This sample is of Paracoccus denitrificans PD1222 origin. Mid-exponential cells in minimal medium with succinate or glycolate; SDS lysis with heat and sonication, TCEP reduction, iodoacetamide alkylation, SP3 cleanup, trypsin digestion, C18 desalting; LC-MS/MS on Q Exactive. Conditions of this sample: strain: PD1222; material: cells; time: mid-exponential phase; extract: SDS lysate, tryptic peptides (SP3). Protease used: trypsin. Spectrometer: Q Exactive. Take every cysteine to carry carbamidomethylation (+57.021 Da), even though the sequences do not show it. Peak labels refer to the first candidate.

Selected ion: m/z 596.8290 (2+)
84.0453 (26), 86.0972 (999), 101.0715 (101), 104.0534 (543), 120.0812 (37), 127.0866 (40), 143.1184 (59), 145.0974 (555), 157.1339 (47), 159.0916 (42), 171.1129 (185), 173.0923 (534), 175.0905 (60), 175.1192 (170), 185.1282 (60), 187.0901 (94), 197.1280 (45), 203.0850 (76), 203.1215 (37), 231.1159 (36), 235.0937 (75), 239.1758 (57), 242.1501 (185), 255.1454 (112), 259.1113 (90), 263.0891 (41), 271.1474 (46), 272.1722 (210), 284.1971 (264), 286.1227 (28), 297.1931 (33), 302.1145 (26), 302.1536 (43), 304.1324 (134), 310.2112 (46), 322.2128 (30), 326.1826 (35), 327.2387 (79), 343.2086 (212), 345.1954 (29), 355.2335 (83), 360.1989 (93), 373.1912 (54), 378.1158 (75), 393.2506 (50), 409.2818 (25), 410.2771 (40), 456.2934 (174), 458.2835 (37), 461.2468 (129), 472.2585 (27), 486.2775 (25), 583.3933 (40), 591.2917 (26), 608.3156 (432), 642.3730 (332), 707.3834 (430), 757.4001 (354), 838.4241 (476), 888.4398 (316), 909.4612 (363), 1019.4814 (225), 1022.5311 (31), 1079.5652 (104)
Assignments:
imm. Q-NH3 84.0453
imm. L/I 86.0972
imm. Q 101.0715
imm. M 104.0534
imm. F 120.0812
a2 143.1184
internal LA-CO 157.1339
b2 171.1129
internal AM-CO 175.0905
y1 175.1192
internal LA 185.1282
internal AM 203.0850
internal MV-CO 203.1215
internal MV 231.1159
internal GLA 242.1501
b3 284.1971
internal AMV 302.1536
a4 327.2387
b4 355.2335
y3 360.1989
internal GLAM 373.1912
y4 461.2468
b5 486.2775
y5-NH3 591.2917
y5 608.3156
y6 707.3834
y7 838.4241
y8 909.4612
y10 1079.5652
Leading candidate: LGLAMVFTGQR (confidence 99%)
PTMs: none | Formula: C53H89N15O14S | Monoisotopic mass: 1191.6434 Da | Explained intensity: 55% | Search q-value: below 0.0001 | Protein: Bifunctional purine biosynthesis protein PurH (purH, A1B5K8) | Organism: Paracoccus denitrificans | Measured neutral mass: 1191.643 Da
Probable co-eluting peptide: TAMMDWLAPR, 2+, precursor 596.29. Ions: b2 173.0923, y2 272.1722, b3 304.1324, y3 343.2086, y4 456.2934, y5 642.3730, y6 757.4001, y7 888.4398, y8 1019.4814